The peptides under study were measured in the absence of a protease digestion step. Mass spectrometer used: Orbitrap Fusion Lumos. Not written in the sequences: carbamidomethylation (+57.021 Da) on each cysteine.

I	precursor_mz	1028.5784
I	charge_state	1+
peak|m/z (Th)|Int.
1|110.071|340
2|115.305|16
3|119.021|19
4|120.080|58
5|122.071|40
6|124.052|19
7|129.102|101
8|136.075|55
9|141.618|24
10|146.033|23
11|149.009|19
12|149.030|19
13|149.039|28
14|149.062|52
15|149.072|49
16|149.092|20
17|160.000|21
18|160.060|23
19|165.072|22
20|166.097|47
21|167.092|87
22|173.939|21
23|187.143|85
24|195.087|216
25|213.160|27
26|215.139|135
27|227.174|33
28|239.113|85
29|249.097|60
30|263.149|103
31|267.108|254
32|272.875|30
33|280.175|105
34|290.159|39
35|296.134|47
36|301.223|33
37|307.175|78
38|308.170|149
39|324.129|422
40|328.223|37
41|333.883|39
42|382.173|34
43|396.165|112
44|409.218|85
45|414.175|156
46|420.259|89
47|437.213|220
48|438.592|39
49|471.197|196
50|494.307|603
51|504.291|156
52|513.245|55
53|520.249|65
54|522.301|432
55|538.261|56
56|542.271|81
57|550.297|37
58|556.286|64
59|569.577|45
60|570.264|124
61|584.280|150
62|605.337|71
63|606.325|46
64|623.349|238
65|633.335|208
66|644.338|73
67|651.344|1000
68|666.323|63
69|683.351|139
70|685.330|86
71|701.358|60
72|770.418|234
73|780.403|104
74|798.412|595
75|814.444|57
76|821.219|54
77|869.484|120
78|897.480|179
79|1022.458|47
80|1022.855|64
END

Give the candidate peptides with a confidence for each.
1. TLLGHEFVL (secure)

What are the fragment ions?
[(110.071, "imm. H"), (120.080, "imm. F"), (187.143, "a2"), (213.160, "y2-H2O"), (215.139, "b2"), (308.170, "int LGH"), (324.129, "int GHE"), (328.223, "b3"), (396.165, "int HEF-H2O"), (414.175, "int HEF"), (437.213, "int LGHE"), (471.197, "int GHEF"), (494.307, "a5"), (504.291, "b5-H2O"), (513.245, "int HEFV"), (522.301, "b5"), (623.349, "a6"), (633.335, "b6-H2O"), (644.338, "y5"), (651.344, "b6"), (683.351, "y6-H2O"), (701.358, "y6"), (770.418, "a7"), (780.403, "b7-H2O"), (798.412, "b7"), (814.444, "y7"), (869.484, "a8"), (897.480, "b8")]

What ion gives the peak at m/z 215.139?
m/z 215.139: b2, the first 2 residues (TL), charge 1+.

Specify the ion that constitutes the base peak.
The ion at m/z 651.344 is b6, corresponding to the first 6 residues (TLLGHE), charge 1+.